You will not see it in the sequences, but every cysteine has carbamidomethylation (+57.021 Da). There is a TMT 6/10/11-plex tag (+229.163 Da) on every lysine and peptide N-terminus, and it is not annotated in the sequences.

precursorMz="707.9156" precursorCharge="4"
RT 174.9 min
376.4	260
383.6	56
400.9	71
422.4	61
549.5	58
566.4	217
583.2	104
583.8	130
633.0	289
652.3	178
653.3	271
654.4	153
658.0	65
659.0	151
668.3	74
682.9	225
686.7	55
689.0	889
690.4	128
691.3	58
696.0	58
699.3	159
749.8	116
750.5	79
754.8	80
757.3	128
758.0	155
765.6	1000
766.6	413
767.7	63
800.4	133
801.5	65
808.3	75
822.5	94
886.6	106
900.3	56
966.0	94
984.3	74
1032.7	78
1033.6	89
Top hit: LPVILPPVQETPPGYVVFSW[Trp->Kynurenin]K (weak)
Ions assigned: y(1) at 376.4 | y(2) at 566.4 | y(3) at 653.3 | y(4) at 800.4 | y(4)++ at 400.9 | y(15)++ at 984.3 | y(16)++ at 1032.7 | b(4) at 652.3 | b(5) at 765.6 | b(16)++ at 966.0 | b(2)-H2O at 422.4 | y(11)++ or b(12)++ at 757.3 | y(3) isotope at 654.4 | b(5) isotope at 766.6 | y(4) isotope at 801.5

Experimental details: In terms of species, the sample is from Paratrimastix pyriformis. Sample conditions: material: cells; tmt channels: differential centrifugation subcellular fractions (LOPIT). enzyme=trypsin. Instrument: Orbitrap Fusion (fragmentation by CID). Low-resolution MS/MS; allow 0.5 m/z on fragment masses.